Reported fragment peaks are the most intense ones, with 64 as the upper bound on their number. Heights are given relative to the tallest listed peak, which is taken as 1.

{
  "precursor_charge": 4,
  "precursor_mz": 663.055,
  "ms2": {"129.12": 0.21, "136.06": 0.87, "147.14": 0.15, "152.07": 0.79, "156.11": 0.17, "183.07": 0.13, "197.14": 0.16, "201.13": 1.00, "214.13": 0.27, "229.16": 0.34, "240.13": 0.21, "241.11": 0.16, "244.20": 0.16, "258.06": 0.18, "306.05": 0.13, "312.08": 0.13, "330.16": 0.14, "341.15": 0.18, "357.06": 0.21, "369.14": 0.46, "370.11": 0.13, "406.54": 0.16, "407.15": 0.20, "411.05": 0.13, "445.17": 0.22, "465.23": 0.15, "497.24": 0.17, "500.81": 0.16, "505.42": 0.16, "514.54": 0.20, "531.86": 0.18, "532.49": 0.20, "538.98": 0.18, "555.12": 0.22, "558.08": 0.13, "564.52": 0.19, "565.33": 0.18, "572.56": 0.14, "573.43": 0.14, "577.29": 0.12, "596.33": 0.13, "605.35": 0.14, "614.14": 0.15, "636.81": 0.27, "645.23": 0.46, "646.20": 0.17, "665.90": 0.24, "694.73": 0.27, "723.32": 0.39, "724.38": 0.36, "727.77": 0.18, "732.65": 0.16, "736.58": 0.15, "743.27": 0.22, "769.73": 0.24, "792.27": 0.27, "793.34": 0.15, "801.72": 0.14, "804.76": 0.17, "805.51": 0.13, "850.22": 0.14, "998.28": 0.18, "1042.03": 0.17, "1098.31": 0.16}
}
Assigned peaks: 201.13 = a2, 229.16 = b2, 357.06 = b3, 369.14 = y3, 370.11 = y3 isotope, 497.24 = y4, 723.32 = y6, 727.77 = y12++, 792.27 = y7-H3PO4, 793.34 = y7-H3PO4 isotope, 1098.31 = y9
Peptide call: VEQLSSGLEHDNLEAHS[Phospho]PEQPPR (very strong)
Calculated monoisotopic mass: 2648.1868 Da | Explained intensity: 24% | Cleavages seen: 7 of 22 | Measured neutral mass: 2648.191 Da | Residues whose order the peaks leave open: V1-E2, L4-D11, N12-E14, A15-S17, P18-E19, P21-R23

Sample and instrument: This one is from Mus musculus. Recorded for this sample: material: endothelial cells; extract: phosphopeptide enrichment, TiO2. Instrument of acquisition: Orbitrap Fusion Lumos. Expect fragment mass errors of up to 0.5 m/z.